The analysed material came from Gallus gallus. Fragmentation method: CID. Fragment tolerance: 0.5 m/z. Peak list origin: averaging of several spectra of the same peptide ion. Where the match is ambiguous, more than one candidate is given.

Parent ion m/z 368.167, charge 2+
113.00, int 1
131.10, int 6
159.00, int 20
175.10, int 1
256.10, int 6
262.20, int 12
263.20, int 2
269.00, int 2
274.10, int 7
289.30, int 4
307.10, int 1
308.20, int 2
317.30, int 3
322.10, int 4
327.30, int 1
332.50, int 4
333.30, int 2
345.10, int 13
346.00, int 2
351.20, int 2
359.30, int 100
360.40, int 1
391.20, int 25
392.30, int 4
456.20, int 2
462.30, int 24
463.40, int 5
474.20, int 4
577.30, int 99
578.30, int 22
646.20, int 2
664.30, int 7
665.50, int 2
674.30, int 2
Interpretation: ASDAESR
Match confidence: 99%
Formula: C27H46N10O14 | Share of listed intensity explained: 92% | Cleavages seen: 6 of 6
Identified fragments: {"y1": 175.10, "y2": 262.20, "y3": 391.20, "y4": 462.30, "y5": 577.30, "y5++": 289.30, "y6": 664.30, "b2": 159.00, "b3": 274.10, "b4": 345.10, "b5": 474.20, "y6-H2O": 646.20, "b3-H2O": 256.10, "b5-H2O": 456.20, "a2": 131.10, "parent-H2O++": 359.30, "y3 13C": 392.30, "y4 13C": 463.40, "y5 13C": 578.30}